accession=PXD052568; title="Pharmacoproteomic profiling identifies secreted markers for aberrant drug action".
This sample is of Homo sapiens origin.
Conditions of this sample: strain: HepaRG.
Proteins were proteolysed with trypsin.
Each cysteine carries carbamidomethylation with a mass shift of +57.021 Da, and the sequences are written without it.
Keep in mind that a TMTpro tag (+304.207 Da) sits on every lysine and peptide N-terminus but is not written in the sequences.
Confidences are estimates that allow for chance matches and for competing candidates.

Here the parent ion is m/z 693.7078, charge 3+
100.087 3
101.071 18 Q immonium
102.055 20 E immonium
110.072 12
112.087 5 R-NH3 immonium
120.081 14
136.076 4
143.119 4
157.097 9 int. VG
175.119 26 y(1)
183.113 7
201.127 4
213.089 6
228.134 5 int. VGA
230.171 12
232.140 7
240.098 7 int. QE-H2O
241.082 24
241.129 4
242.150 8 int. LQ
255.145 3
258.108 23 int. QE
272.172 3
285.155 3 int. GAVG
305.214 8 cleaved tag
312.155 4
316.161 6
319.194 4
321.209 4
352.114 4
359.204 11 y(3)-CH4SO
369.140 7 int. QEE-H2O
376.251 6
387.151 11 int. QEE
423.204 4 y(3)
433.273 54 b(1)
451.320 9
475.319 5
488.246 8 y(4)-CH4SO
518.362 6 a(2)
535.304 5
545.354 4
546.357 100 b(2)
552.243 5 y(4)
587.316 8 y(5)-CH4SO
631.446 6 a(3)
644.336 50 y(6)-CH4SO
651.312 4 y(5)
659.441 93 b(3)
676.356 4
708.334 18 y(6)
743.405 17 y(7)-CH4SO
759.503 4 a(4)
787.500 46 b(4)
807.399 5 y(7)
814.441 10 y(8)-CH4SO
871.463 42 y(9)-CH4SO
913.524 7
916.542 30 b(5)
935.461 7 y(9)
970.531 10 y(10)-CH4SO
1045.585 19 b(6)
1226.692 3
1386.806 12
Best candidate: QLLQEEVGAVGVETM[Oxidation]R
How sure: 99%
Other possibilities: none in contention
Modifications: oxidation on M15; Formula: C82[13C]7H152N22[15N]2O30S; Calculated monoisotopic mass: 2078.1002 Da; Bond coverage: 13 of 15; Protein: Probable D-lactate dehydrogenase, mitochondrial (LDHD, Q86WU2); Position in protein: 474-489; Observed mass: 2078.102 Da